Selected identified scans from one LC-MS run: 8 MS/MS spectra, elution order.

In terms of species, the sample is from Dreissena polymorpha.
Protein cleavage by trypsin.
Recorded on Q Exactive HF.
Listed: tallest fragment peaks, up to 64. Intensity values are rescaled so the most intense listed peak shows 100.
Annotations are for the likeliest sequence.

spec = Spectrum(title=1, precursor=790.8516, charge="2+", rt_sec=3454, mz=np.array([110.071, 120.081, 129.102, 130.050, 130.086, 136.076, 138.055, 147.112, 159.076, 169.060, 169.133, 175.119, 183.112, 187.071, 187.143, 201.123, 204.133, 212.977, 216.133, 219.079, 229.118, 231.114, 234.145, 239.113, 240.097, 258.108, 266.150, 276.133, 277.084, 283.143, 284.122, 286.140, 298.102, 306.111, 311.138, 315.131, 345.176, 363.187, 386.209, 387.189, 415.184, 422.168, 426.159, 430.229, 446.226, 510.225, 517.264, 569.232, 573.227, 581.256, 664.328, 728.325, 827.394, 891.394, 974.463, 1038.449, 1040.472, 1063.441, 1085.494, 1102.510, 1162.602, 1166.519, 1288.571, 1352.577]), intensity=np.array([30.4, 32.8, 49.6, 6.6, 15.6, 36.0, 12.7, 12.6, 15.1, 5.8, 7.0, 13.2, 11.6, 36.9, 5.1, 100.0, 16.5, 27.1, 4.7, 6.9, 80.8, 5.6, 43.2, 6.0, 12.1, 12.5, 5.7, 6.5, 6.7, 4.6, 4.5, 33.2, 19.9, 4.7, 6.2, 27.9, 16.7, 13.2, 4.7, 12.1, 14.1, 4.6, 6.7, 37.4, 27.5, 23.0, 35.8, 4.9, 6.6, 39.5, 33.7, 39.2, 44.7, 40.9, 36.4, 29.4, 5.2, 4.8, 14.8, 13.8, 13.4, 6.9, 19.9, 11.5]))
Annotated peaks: y1 (147.112), y2 (234.145), y3 (363.187), y4 (510.225), y5 (581.256), y6 (728.325), y7 (891.394), y8 (1038.449), y9 (1166.519), y11 (1352.577), b2 (229.118), b3 (286.140), b4 (415.184), y1-H2O (129.102), y1-NH3 (130.086), y2-H2O (216.133), y3-H2O (345.176), y4-CH4SO (446.226), y5-CH4SO (517.264), y6-CH4SO (664.328), y7-CH4SO (827.394), y8-CH4SO (974.463), a2 (201.123), a4 (387.189), EG-CO internal (159.076), EG-H2O internal (169.060), EG internal (187.071), AM(+15.99) internal (219.079), EQ-H2O internal (240.097), EQ internal (258.108), QF internal (276.133), M(+15.99)E internal (277.084), FY-CO internal (283.143), FY internal (311.138), GEQ internal (315.131), F immonium (120.081), Y immonium (136.076)
First choice: VEGEQFYFAM(+15.99)ESK
Confidence in the match: 99%
Modified residues: oxidation on M10; Chemical formula: C71H101N15O24S; Theoretical neutral mass: 1579.6865 Da; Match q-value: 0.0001; Protein match: Uncharacterized protein (DPMN_154696, A0A9D4JAM8); Order not fixed by the main ion series: V1-E2

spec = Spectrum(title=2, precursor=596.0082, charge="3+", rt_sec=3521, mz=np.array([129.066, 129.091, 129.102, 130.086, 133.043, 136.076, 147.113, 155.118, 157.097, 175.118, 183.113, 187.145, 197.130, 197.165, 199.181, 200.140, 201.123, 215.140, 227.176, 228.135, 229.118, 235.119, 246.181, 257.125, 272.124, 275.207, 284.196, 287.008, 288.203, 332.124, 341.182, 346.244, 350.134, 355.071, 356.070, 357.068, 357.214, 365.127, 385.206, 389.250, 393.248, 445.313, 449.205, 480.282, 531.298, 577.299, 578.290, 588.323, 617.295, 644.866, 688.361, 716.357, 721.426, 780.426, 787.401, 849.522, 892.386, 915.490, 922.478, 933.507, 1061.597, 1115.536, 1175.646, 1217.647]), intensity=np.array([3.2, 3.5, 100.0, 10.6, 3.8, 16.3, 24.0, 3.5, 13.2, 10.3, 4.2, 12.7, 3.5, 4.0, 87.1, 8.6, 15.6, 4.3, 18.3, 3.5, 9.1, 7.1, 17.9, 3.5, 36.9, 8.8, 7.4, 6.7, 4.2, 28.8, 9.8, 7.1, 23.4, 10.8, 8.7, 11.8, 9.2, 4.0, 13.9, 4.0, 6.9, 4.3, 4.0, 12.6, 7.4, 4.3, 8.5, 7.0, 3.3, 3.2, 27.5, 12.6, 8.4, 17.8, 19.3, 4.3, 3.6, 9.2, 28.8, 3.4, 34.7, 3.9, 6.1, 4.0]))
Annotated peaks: y1 (147.113), y2 (275.207), y3 (346.244), y4 (445.313), y6 (721.426), y7 (849.522), y9 (1061.597), y9 2+ (531.298), y10 (1175.646), y10 2+ (588.323), y11 2+ (644.866), y14 2+ (780.426), b2 (227.176), b3 (284.196), y1-H2O (129.102), y1-NH3 (130.086), b5-H2O (480.282), a2 (199.181), GVD internal (272.124), PDK internal (341.182), IGVD internal (385.206), PDKFE internal (617.295), PDKFEV internal (716.357)
First choice: IIGVDLNPDKFEVAKK
Confidence in the match: 99%
Modified residues: none; Chemical formula: C82H136N20O24; Theoretical neutral mass: 1785.0036 Da; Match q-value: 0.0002; Protein match: S-(hydroxymethyl)glutathione dehydrogenase (DPMN_032745, A0A9D4M778); Order not fixed by the main ion series: V4-D5, P8-D9, F11-E12

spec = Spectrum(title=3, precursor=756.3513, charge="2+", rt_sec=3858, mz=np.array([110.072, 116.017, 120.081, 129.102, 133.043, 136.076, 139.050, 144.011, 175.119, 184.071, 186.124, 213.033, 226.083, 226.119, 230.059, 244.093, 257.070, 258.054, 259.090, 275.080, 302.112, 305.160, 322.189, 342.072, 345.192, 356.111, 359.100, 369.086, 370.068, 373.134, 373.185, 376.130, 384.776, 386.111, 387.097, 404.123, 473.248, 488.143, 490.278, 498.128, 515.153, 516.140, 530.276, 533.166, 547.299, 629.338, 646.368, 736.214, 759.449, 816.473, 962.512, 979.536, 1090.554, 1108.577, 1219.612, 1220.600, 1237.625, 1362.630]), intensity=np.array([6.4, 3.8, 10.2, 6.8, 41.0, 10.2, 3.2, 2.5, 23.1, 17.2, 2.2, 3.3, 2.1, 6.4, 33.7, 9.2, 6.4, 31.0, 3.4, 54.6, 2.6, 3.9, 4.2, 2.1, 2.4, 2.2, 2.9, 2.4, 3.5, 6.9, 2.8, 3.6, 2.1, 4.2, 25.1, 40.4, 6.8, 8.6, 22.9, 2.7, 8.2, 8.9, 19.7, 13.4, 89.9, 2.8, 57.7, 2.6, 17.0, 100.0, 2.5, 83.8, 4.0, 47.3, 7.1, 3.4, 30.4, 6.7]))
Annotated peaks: y1 (175.119), y2 (322.189), y4 (490.278), y5 (547.299), y6 (646.368), y7 (759.449), y8 (816.473), y9 (979.536), y10 (1108.577), y11 (1237.625), b2 (275.080), b3 (404.123), b4 (533.166), y2-NH3 (305.160), y4-NH3 (473.248), y5-NH3 (530.276), y6-NH3 (629.338), y9-NH3 (962.512), y11-H2O (1219.612), y11-NH3 (1220.600), b2-H2O (257.070), b2-NH3 (258.054), b3-H2O (386.111), b3-NH3 (387.097), b4-H2O (515.153), b4-NH3 (516.140), a1 (133.043), a3 (376.130), NE-H2O internal (226.083), GPA internal (226.119), NE internal (244.093), NEE internal (373.134), GPAF internal (373.185), F immonium (120.081), Y immonium (136.076)
First choice: C(+57.02)NEEYGLVGPAFR
Confidence in the match: 99%
Modified residues: carbamidomethylation on C1; Chemical formula: C66H98N18O21S; Theoretical neutral mass: 1510.6875 Da; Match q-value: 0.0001; Protein match: Sushi, von Willebrand factor type A, EGF and pentraxin domain-containing protein 1 (DPMN_082738, A0A9D3Y9T2); Order not fixed by the main ion series: C1-N2, P10-A11

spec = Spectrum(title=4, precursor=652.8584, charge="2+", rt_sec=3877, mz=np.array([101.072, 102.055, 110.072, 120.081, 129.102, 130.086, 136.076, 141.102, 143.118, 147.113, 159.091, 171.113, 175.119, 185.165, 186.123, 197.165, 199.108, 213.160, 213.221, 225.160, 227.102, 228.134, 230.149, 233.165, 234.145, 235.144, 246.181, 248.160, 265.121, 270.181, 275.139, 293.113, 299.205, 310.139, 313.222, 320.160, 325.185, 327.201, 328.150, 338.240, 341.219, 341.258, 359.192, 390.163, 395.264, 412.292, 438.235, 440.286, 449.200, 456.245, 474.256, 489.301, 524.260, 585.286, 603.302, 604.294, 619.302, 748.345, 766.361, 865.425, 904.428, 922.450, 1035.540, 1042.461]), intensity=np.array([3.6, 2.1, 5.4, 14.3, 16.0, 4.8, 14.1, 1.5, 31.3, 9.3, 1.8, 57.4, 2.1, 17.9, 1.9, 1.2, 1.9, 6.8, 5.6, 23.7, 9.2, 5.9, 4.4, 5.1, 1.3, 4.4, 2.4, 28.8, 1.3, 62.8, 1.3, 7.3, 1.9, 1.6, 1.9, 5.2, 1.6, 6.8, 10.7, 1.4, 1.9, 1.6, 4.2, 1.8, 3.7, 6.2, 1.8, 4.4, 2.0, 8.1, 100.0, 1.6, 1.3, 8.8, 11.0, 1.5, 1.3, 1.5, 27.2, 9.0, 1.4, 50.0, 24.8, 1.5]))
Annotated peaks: y1 (147.113), y2 (248.160), y4 (474.256), y5 (603.302), y6 (766.361), y7 (865.425), y8 (922.450), y9 (1035.540), b2 (171.113), b3 (270.181), b5 (440.286), y1-H2O (129.102), y1-NH3 (130.086), y2-H2O (230.149), y3-H2O (359.192), y4-H2O (456.245), y5-H2O (585.286), y6-H2O (748.345), a2 (143.118), a5 (412.292), LV-CO internal (185.165), EP-CO internal (199.108), LV internal (213.160), EP internal (227.102), YE-CO internal (265.121), YE internal (293.113), PET-H2O internal (310.139), GVY internal (320.160), PET internal (328.150), YEP internal (390.163), GVYE internal (449.200), E immonium (102.055), Y immonium (136.076)
First choice: GLVLGVYEPETK
Confidence in the match: 99%
Modified residues: none; Chemical formula: C60H97N13O19; Theoretical neutral mass: 1303.7024 Da; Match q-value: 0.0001; Protein match: Cytosol aminopeptidase (DPMN_167154, A0A9D4IYI9); Order not fixed by the main ion series: G1-L2, P9-E10

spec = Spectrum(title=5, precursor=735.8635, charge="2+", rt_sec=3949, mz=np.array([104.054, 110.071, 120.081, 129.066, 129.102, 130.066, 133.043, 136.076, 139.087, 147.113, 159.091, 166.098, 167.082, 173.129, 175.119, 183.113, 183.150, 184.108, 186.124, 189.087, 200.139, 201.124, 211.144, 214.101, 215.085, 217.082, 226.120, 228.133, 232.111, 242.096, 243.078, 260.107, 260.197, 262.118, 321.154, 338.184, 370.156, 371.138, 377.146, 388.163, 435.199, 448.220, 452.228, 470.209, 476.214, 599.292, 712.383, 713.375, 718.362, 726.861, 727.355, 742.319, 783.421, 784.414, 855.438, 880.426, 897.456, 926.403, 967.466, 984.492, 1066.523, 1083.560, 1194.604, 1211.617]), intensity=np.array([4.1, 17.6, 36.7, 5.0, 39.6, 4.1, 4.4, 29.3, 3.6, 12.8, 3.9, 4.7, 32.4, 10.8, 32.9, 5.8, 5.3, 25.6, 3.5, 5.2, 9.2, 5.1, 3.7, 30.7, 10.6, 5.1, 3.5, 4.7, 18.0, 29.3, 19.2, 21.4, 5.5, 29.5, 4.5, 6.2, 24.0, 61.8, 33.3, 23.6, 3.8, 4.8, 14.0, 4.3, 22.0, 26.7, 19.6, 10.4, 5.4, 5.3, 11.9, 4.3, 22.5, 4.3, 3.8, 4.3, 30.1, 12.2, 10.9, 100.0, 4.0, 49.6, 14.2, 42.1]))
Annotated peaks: y1 (175.119), y2 (338.184), y3 (452.228), y4 (599.292), y5 (712.383), y6 (783.421), y7 (897.456), y8 (984.492), y9 (1083.560), y10 (1211.617), b2 (260.107), b3 (388.163), y2-NH3 (321.154), y3-NH3 (435.199), y7-NH3 (880.426), y8-NH3 (967.466), y9-NH3 (1066.523), y10-NH3 (1194.604), b2-H2O (242.096), b2-NH3 (243.078), b3-H2O (370.156), b3-NH3 (371.138), b4-NH3 (470.209), b7-NH3 (742.319), a2 (232.111), p-H2O 2+ (726.861), p-NH3 2+ (727.355), QV-CO internal (200.139), QV internal (228.133), FN internal (262.118), M immonium (104.054), F immonium (120.081), Y immonium (136.076)
First choice: QMQVSNALFNYR
Confidence in the match: 99%
Modified residues: none; Chemical formula: C64H99N19O19S; Theoretical neutral mass: 1469.7085 Da; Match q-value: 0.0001; Protein match: Chitin-binding type-2 domain-containing protein (DPMN_064731, A0A9D4CE42); Order not fixed by the main ion series: Q1-M2

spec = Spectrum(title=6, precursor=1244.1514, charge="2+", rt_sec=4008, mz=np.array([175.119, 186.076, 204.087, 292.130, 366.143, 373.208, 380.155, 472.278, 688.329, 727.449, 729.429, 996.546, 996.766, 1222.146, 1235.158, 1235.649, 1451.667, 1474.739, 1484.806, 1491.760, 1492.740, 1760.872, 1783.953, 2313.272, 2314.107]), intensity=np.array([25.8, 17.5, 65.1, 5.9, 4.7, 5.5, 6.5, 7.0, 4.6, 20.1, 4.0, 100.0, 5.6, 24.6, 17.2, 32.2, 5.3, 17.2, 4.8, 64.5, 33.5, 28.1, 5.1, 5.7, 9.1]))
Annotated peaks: y1 (175.119), y13 (1491.760), y16 (1760.872), b4 (373.208), b5 (472.278), b7 (727.449), b10 (996.546), b14 (1484.806), y6-NH3 (688.329), y13-NH3 (1474.739), p-H2O 2+ (1235.158), p-NH3 2+ (1235.649)
First choice: VTTAVVRPGDQFVNNAIQTATER
Confidence in the match: 90%
Modified residues: none; Chemical formula: C106H175N33O36; Theoretical neutral mass: 2486.2877 Da; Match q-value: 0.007; Protein match: Peroxidasin (DPMN_039541, A0A9D4CW58); Order not fixed by the main ion series: V1-A4, V6-R7, P8-D10, Q11-N14, N15-E22

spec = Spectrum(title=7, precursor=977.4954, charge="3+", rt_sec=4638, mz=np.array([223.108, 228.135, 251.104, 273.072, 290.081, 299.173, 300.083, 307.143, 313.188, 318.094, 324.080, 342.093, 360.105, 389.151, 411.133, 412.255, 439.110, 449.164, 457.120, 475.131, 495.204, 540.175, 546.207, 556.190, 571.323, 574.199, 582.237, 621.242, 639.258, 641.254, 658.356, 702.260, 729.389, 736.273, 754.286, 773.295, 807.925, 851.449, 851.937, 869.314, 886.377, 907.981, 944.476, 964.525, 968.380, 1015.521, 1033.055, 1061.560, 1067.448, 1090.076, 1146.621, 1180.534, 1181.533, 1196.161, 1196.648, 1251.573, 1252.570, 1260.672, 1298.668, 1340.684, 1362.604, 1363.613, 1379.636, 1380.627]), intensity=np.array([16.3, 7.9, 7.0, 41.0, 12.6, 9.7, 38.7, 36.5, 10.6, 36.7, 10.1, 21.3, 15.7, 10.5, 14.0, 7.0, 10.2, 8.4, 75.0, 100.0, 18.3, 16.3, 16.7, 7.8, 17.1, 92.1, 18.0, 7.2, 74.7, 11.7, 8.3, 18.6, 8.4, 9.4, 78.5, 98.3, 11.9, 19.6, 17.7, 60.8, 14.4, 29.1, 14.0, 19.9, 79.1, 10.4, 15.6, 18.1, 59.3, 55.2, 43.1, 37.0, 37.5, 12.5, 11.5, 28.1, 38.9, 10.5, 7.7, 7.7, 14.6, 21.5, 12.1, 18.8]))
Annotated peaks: y16 2+ (807.925), y17 2+ (851.449), y18 2+ (907.981), y19 2+ (964.525), y20 2+ (1033.055), y21 2+ (1061.560), y22 2+ (1090.076), y23 2+ (1146.621), y24 2+ (1196.161), y25 2+ (1260.672), y26 2+ (1340.684), b2 (251.104), b3 (411.133), b4 (540.175), b5-H2O (621.242), a2 (223.108)
First choice: SYC(+57.02)EVLGGHLLSPVSQSMAAAAEGALRR
Confidence in the match: 90%
Modified residues: carbamidomethylation on C3; Chemical formula: C124H204N38O40S2; Theoretical neutral mass: 2929.4538 Da; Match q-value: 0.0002; Order not fixed by the main ion series: S1-Y2, P13-R28

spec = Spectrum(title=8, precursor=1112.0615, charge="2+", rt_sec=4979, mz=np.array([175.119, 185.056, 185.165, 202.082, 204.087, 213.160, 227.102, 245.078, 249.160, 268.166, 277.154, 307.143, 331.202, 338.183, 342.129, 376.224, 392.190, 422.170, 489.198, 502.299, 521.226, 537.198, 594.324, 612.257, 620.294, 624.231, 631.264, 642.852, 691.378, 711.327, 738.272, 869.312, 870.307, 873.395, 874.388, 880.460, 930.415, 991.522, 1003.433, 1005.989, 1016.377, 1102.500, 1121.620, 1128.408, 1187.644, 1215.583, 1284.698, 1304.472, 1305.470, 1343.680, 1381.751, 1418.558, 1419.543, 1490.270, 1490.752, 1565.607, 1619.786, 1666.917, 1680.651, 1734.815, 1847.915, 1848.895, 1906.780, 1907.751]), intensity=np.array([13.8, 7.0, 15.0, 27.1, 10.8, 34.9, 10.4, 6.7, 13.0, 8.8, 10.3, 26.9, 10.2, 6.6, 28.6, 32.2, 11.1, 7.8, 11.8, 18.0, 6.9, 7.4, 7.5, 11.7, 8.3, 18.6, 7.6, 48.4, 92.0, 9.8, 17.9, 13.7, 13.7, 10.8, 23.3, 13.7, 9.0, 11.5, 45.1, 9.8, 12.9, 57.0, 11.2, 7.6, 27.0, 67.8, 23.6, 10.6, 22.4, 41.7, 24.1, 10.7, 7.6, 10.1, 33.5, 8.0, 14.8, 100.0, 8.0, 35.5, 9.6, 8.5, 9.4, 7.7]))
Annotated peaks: y1 (175.119), y2 (338.183), y4 (612.257), y5 (711.327), y6 (874.388), y7 (1003.433), y8 (1102.500), y9 (1215.583), y10 (1343.680), y11 (1490.752), y12 (1619.786), y13 (1734.815), y14 (1847.915), y15 2+ (1005.989), b2 (213.160), b3 (376.224), b9 (1121.620), b8-NH3 (991.522), a2 (185.165), YIDE internal (521.226)
First choice: VLYIDEFKLVEYVC(+57.02)NYR
Confidence in the match: 99%
Modified residues: carbamidomethylation on C14; Chemical formula: C104H155N23O29S; Theoretical neutral mass: 2222.1082 Da; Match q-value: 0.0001; Protein match: Uncharacterized protein (DPMN_145644, A0A9D4J1D9); Order not fixed by the main ion series: V1-L2, C14-N15
Further peaks fit a co-eluting peptide: NSNPEDFLC(+57.02)QFMNSDDC(+57.02)K/2 at m/z 1110.94, with b2 (202.082), y2 (307.143), y3 (422.170), y4 (537.198), y5 (624.231), y6 (738.272), y7 (869.312), y8 (1016.377), y10 (1304.472)